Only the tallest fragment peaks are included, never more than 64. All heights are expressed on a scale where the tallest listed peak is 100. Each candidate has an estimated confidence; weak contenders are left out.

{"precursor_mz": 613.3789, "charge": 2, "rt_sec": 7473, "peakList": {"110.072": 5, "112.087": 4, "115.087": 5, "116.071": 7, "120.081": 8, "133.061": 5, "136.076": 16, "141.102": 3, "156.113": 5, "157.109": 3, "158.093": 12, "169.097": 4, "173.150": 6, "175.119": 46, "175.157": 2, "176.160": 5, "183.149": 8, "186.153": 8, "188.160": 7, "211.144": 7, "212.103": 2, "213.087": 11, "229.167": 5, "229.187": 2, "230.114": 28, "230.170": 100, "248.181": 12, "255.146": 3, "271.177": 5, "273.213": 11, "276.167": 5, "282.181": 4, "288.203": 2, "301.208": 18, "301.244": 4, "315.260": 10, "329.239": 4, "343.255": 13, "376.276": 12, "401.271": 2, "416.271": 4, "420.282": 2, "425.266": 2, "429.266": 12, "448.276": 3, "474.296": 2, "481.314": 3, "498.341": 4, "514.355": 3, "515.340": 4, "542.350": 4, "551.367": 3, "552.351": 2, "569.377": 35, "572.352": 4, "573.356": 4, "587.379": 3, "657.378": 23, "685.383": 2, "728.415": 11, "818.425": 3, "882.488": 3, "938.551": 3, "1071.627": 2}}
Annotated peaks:
mz,ion
175.119,y1 +R
288.203,y2 +L
498.341,y4 +PL
569.377,y5 +A
301.208,b1 +(+229.16)-A
429.266,b2 +Q
542.350,b3 +L
657.378,b4 +D
728.415,b5 +A
938.551,b7 +PL
157.109,y1-18
158.093,y1-17
271.177,y2-17
481.314,y4-17
552.351,y5-17
273.213,a1
401.271,a2
514.355,a3
282.181,int. APL
112.087,immonium R-17
230.170,tag ion
Candidate sequences:
#1 (+229.16)-AQLDAPLLR	99%
Modified residues: a TMT 6/10/11-plex tag on the N-terminus; Theoretical neutral mass: 1224.7393 Da; Bond coverage: 7 of 8; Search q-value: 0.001; Observed mass: 1224.743 Da; Order not fixed by the main ion series: P6-L7

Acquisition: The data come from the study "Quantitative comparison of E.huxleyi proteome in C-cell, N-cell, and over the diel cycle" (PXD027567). Taxonomy: Emiliania huxleyi. Enzyme: trypsin. Note that the data were acquired on Q Exactive HF with HCD fragmentation.